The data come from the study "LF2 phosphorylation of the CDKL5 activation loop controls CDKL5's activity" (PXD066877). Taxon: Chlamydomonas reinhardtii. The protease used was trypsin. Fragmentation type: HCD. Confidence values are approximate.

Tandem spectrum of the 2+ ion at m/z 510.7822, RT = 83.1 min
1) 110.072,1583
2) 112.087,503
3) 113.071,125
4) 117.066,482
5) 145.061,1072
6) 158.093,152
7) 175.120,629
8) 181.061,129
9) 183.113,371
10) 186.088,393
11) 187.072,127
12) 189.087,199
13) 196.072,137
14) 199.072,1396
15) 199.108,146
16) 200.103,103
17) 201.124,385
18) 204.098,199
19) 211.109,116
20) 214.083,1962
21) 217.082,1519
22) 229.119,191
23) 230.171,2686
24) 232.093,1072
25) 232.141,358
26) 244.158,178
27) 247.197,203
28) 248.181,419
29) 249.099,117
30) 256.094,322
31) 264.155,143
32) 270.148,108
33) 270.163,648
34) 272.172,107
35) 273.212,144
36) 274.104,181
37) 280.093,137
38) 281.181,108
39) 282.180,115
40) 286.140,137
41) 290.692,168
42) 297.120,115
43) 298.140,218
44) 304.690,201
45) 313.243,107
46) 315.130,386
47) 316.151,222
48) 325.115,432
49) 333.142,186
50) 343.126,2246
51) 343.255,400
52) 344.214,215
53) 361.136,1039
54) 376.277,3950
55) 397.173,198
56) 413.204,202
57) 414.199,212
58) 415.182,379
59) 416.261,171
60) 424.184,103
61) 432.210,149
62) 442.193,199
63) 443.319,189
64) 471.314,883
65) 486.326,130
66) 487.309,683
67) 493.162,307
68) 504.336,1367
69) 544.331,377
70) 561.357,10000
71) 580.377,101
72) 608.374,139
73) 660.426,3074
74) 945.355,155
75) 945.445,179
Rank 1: SGSEVGQK[+229.1629], firm
Formula: C39[13C]4H74N11[15N]O16
Calculated mass: 1019.5450 Da
Error: +4.7 ppm
Matched intensity: 75%
Cleavages seen: 6 of 7
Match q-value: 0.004
Stretches of unproven order: S1-G2
What each peak is:
117.066,a2
145.061,b2
158.093,internal-GQ-CO
186.088,internal-GQ
189.087,internal-SE-CO
199.072,internal-SE-H2O
201.124,internal-EV-CO
204.098,a3
211.109,internal-EV-H2O
214.083,b3-H2O
217.082,internal-SE
229.119,internal-EV
230.171,tag ion
232.093,b3
256.094,internal-GSE-H2O
274.104,internal-GSE
286.140,internal-EVG
298.140,internal-SEV-H2O
316.151,internal-SEV
333.142,a4
343.126,b4-H2O
361.136,b4
376.277,y1
414.199,internal-EVGQ
442.193,b5-H2O
486.326,y2-H2O
487.309,y2-NH3
504.336,y2
544.331,y3-NH3
561.357,y3
660.426,y4